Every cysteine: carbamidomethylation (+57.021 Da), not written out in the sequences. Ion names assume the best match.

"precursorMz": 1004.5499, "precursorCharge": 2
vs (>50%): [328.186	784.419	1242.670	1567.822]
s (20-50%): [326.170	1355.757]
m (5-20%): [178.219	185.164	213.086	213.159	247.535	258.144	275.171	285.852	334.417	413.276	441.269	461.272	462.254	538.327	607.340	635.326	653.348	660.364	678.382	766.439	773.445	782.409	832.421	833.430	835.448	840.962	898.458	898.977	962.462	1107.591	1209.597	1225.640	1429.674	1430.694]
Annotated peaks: 275.171 y2 +QK | 461.272 y4 +SV | 660.364 y6 +AQ | 773.445 y7 +L | 1242.670 y11 | 1355.757 y12 +L | 678.382 y12^2 | 1567.822 y14 +PD | 784.419 y14^2 | 840.962 y15^2 +L | 898.458 y16^2 +D | 213.159 b2 +VL | 328.186 b3 +D | 441.269 b4 +L | 538.327 b5 +P | 653.348 b6 +D | 766.439 b7 +L | 258.144 y2-17 | 1225.640 y11-17 | 185.164 a2 | 413.276 a4 | 213.086 internal PD | 326.170 internal DLP
Putative peptide: VLDLPDLPEDKLAQSVQK [confident]
PTMs: none
Formula: C89H150N22O30
Mass error: -1.8 ppm
Bonds covered: 10 of 17
Taxon: Homo sapiens
Termini: one end was not made by the enzyme
Order taken from the database: V1-L2, P8-K11, A13-Q14, S15-V16, Q17-K18

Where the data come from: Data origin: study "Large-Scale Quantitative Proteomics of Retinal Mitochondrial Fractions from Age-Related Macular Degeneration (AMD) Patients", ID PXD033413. The sample was obtained from Homo sapiens. Sample details: material: retinal pigment epithelium, organelle-enriched fraction; clinical group: early AMD (Minnesota Grading System stage 2). Digested with trypsin. Analysis was carried out on Orbitrap Fusion Lumos.